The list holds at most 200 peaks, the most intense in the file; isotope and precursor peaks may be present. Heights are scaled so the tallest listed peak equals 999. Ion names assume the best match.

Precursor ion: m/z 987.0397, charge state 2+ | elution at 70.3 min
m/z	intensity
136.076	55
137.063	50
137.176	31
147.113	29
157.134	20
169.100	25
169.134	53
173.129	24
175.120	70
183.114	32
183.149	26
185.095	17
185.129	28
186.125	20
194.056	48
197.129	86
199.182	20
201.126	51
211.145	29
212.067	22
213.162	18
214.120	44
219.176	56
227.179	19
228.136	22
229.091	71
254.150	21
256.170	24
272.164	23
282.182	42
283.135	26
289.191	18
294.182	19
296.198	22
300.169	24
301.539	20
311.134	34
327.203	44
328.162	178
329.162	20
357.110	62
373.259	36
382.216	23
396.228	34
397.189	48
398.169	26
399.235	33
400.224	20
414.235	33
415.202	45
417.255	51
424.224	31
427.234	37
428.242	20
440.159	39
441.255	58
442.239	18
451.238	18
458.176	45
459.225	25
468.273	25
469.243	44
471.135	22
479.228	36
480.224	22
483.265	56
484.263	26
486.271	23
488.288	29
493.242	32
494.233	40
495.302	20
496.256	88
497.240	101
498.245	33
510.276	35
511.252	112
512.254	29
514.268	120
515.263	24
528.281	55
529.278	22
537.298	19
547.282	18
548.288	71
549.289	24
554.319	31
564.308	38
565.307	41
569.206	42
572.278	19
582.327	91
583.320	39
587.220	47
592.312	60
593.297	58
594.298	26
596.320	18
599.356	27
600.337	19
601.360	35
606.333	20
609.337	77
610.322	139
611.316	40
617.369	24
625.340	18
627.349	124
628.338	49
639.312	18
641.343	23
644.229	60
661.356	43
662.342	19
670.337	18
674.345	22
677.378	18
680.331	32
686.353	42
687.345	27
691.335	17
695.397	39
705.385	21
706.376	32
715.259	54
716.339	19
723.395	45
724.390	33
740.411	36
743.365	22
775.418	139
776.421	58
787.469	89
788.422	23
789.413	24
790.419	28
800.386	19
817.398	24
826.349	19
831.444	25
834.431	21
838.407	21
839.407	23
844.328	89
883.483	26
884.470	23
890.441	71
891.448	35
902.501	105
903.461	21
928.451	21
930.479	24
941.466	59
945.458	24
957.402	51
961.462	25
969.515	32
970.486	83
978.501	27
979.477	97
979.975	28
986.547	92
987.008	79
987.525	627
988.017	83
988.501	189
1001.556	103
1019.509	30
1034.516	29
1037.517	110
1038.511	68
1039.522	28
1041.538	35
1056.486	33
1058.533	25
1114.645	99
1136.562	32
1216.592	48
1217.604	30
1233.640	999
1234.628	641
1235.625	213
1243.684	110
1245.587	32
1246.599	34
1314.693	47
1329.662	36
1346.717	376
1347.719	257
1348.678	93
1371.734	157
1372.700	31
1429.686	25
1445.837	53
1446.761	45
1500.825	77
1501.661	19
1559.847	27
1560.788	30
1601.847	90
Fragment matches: -
Matches: unassigned
Neutral mass: 1972.065 Da

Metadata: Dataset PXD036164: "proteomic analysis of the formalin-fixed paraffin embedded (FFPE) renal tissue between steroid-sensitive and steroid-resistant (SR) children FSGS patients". Organism of origin: Homo sapiens. Recorded for this sample: material: kidney biopsy, formalin-fixed paraffin-embedded; clinical group: focal segmental glomerulosclerosis (children). The digesting enzyme was trypsin. Measured on Q Exactive HF (HCD).